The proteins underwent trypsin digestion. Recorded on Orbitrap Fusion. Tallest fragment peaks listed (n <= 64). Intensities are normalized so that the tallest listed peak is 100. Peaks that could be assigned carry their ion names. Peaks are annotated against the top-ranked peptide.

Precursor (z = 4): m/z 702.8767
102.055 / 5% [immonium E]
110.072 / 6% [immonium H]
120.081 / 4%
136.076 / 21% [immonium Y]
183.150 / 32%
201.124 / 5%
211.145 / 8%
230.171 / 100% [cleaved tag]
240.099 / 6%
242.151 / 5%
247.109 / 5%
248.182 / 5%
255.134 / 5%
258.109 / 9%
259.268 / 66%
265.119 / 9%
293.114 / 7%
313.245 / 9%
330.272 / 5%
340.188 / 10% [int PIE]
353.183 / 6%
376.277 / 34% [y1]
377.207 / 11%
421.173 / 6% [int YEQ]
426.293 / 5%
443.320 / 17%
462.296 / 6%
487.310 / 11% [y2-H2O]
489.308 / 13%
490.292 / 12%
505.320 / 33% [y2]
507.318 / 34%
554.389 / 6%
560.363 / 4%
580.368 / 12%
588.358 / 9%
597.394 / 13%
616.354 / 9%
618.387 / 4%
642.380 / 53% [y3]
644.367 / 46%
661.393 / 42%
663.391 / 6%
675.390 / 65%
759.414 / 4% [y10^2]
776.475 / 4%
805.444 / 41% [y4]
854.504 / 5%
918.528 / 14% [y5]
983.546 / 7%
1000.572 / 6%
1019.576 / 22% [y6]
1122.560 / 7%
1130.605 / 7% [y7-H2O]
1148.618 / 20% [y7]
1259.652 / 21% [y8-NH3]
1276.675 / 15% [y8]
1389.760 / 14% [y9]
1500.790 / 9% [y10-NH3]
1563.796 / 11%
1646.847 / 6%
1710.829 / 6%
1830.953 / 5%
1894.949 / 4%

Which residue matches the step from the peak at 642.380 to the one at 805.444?
For a gap of 163.064, the match is tyrosine (Y), with residue mass 163.063.

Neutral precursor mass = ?
2807.478 Da [(m/z − 1.00728) × 4].

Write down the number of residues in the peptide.
The peptide is 18 residues long.

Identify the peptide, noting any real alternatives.
* (+42.01)-M(+15.99)IK(+229.16)PIEYEQLQETLYHEK(+229.16) [99%]

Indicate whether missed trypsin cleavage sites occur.
Missed cleavages: none.

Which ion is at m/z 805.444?
m/z 805.444 is y4: the last 4 residues (YHEK), charge 1+.

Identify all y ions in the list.
y1, y2, y3, y4, y5, y6, y7, y8, y9 and y10.